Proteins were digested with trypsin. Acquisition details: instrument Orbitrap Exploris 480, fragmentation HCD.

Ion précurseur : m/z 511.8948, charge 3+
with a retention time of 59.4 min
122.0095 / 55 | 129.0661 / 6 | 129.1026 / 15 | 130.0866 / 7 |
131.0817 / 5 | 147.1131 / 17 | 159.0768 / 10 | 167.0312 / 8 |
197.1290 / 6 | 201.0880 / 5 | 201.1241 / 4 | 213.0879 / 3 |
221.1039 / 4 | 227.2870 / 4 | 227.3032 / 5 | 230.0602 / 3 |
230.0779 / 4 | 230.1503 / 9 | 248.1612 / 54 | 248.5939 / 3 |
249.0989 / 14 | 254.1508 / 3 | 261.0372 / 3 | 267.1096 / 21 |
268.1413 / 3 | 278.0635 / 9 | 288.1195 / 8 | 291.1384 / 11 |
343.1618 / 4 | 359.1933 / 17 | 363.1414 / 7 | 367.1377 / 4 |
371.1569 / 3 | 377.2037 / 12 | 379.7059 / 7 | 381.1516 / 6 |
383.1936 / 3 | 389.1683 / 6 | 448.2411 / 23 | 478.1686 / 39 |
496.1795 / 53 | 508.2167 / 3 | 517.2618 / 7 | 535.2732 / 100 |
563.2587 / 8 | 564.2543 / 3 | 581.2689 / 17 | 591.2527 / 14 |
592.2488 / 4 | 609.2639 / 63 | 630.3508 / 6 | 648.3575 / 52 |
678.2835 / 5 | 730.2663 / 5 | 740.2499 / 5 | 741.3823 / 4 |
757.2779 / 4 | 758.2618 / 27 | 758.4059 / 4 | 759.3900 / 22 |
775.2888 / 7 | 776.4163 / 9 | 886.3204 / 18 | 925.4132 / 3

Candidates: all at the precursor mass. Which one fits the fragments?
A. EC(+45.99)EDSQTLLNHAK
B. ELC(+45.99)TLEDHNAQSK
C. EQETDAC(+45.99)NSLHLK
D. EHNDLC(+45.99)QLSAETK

Candidate D: EHNDLC(+45.99)QLSAETK. Ion types: b and y; matched: 1 for A, 1 for B, 1 for C and 16 for D.

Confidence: near certain
Fragment assignments: 129.1026 (y1-H2O) | 130.0866 (y1-NH3) | 131.0817 (SA-CO internal) | 147.1131 (y1) | 159.0768 (SA internal) | 201.0880 (AE internal) | 201.1241 (LS internal) | 230.0779 (ND internal) | 230.1503 (y2-H2O) | 248.1612 (y2) | 248.5939 (b4++) | 249.0989 (b2-H2O) | 267.1096 (b2) | 268.1413 (y5++) | 278.0635 (C(+45.99)Q internal) | 288.1195 (SAE internal) | 343.1618 (NDL internal) | 359.1933 (y3-H2O) | 363.1414 (b3-H2O) | 367.1377 (HND internal) | 377.2037 (y3) | 379.7059 (y7-H2O++) | 381.1516 (b3) | 389.1683 (SAET internal) | 448.2411 (y4) | 478.1686 (b4-H2O) | 496.1795 (b4) | 517.2618 (y5-H2O) | 535.2732 (y5) | 581.2689 (a5) | 591.2527 (b5-H2O) | 609.2639 (b5) | 630.3508 (y6-H2O) | 648.3575 (y6) | 730.2663 (a6) | 740.2499 (b6-H2O) | 758.2618 (b6) | 758.4059 (y7-H2O) | 759.3900 (y7-NH3) | 776.4163 (y7) | 886.3204 (b7) | 925.4132 (y8)